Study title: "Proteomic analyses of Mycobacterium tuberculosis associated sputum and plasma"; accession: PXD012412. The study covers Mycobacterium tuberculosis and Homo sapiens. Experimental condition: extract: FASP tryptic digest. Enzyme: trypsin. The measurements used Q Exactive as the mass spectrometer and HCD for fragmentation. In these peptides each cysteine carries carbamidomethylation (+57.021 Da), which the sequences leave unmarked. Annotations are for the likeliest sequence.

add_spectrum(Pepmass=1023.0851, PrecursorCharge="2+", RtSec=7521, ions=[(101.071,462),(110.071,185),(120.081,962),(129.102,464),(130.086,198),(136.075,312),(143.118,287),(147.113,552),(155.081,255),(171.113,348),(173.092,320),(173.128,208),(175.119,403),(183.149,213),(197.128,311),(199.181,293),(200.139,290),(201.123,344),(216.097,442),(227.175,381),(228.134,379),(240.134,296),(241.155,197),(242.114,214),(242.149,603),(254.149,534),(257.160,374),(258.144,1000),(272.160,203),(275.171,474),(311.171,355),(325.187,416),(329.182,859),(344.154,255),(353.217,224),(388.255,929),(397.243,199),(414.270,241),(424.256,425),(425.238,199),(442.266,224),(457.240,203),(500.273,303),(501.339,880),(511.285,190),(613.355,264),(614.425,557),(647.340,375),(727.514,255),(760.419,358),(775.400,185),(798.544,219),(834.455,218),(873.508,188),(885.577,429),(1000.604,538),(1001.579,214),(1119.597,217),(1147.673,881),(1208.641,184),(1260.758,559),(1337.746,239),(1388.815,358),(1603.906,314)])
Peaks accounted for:
258.144: y2-NH3
120.081: imm(F)
388.255: y3
1147.673: y10
501.339: y4
329.182: b4
242.149: internal QL
1260.758: y11
614.425: y5
147.113: y1
1000.604: y9
254.149: b3-H2O
275.171: y2
129.102: y1-H2O
101.071: imm(Q)
216.097: internal SQ
885.577: y8
424.256: b5-H2O
227.175: internal LL
257.160: y2-H2O
1388.815: y12
311.171: b4-H2O
171.113: internal GL
201.123: internal TV
173.092: b2
1603.906: y14
199.181: internal LL-CO
143.118: internal GL-CO
344.154: internal SQQ
155.081: b2-H2O
727.514: y6
414.270: a5
442.266: b5
798.544: y7
173.128: internal TV-CO
272.160: b3
457.240: internal LSQQ
130.086: y1-NH3
511.285: b6-H2O
Ranking:
1) ATVGLSQQLFDSALLLLQK (99%)
Formula: C93H157N23O28
Theoretical neutral mass: 2044.1568 Da
Precursor error: -0.6 ppm
Share of listed intensity explained: 73%
Backbone bonds with an ion: 16 of 18
Neutral mass: 2044.156 Da
Order not shown by the fragments: A1-T2, S6-Q7